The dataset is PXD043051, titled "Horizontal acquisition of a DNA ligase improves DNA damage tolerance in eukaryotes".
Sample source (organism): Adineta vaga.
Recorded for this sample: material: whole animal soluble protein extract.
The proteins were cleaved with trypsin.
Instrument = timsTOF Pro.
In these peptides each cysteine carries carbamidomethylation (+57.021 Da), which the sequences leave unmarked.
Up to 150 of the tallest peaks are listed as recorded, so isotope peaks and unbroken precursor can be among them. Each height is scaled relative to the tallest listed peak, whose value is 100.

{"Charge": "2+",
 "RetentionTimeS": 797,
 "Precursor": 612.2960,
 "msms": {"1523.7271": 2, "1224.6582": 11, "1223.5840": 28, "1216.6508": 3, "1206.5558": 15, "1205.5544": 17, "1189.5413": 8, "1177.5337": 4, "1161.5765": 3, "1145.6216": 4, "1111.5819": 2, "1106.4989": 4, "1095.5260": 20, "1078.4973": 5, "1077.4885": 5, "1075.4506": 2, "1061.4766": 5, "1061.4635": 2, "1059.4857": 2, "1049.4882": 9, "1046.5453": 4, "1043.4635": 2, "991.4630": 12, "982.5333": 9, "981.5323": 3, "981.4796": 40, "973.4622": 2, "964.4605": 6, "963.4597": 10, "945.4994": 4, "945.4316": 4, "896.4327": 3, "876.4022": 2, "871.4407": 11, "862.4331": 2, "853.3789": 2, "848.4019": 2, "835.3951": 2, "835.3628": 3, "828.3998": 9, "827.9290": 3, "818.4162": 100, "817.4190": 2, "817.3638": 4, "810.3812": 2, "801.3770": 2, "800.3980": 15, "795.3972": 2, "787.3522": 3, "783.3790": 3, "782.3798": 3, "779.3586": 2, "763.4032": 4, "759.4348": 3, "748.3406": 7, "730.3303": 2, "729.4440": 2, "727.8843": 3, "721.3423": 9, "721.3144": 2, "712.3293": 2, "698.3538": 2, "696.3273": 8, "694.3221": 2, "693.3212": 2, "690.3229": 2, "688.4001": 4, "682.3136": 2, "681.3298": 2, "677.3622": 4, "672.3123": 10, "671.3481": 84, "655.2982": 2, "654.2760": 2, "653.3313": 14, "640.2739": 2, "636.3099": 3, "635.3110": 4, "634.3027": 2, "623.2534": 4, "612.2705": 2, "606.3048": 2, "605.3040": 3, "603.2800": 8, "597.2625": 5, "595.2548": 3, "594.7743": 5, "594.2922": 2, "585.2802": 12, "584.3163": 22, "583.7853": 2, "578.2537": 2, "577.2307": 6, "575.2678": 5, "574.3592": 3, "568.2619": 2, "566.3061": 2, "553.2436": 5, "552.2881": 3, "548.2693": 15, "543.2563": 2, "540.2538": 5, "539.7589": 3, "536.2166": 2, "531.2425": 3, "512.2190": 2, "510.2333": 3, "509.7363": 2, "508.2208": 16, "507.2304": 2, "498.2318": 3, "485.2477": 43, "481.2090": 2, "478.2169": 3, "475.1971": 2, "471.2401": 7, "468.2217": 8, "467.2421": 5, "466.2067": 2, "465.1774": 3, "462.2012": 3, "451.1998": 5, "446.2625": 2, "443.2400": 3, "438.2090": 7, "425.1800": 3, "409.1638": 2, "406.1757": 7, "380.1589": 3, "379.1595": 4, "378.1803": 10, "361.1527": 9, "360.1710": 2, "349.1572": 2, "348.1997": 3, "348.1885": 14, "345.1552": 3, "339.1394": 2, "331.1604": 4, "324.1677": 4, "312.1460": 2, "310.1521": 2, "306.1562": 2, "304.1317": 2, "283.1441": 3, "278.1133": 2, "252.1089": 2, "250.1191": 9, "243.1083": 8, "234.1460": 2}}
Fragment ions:
234.1460	y2 +SK
348.1885	y3 +N
485.2477	y4 +H
584.3163	y5 +V
671.3481	y6 +S
818.4162	y7 +F
981.4796	y8 +Y
1095.5260	y9 +N
548.2693	y9++
583.7853	y10++ +A
243.1083	b3 +GAN
406.1757	b4 +Y
553.2436	b5 +F
640.2739	b6 +S
876.4022	b8 +VH
1077.4885	b10 +NS
331.1604	y3-NH3
467.2421	y4-H2O
468.2217	y4-NH3
566.3061	y5-H2O
653.3313	y6-H2O
800.3980	y7-H2O
539.7589	y9-NH3++
575.2678	y10-NH3++
536.2166	b5-NH3
623.2534	b6-NH3
378.1803	a4
848.4019	a8
1049.4882	a10
1223.5840	p
250.1191	internal NY-CO
252.1089	internal HN
278.1133	internal NY
306.1562	internal SVH-H2O
324.1677	internal SVH
339.1394	internal HNS
425.1800	internal NYF
438.2090	internal SVHN
512.2190	internal NYFS
1078.4973	b10 13C
Shortlist:
  GANYFSVHNSK, 99%
Precursor mass error: +3.6 ppm
Share of listed intensity explained: 54%
Order not shown by the fragments: none